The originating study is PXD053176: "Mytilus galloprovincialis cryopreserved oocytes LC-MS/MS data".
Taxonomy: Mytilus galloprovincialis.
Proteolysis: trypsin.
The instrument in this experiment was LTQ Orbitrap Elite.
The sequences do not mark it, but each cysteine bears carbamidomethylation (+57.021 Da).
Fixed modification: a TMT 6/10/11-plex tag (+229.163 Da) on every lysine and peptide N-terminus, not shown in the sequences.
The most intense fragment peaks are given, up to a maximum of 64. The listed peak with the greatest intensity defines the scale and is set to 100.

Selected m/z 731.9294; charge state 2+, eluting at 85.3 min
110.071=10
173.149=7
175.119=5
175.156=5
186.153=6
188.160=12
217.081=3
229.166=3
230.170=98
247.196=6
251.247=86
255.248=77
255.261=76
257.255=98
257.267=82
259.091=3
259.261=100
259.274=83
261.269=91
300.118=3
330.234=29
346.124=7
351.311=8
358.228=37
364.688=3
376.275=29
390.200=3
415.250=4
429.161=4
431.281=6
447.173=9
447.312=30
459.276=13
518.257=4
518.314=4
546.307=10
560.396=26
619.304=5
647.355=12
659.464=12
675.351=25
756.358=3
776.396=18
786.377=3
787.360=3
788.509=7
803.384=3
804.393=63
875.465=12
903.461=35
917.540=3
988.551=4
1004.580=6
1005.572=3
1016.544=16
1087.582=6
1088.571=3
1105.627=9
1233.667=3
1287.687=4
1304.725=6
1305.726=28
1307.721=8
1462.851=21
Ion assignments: 376.28 = y1 | 447.31 = y2 | 560.40 = y3 | 659.46 = y4 | 330.23 = y4++ | 788.51 = y5 | 1004.58 = y7 | 1105.63 = y8 | 358.23 = b1 | 459.28 = b2 | 546.31 = b3 | 675.35 = b4 | 804.39 = b5 | 903.46 = b6 | 1016.54 = b7 | 1087.58 = b8 | 786.38 = b5-H2O | 787.36 = b5-NH3 | 431.28 = a2 | 518.31 = a3 | 647.36 = a4 | 776.40 = a5 | 875.47 = a6 | 988.55 = a7 | 1462.85 = parent | 346.12 = int(SEE) | 447.17 = int(TSEE) | 230.17 = intact tag
Plausible peptides:
  QTSEEVLAK [99%]
Modified residues: only the fixed ones
Elemental formula: C58[13C]8H113N13[15N]2O21
Theoretical neutral mass: 1461.8445 Da
Precursor error: -0.1 ppm
Share of listed intensity explained: 39%
Observed mass: 1461.844 Da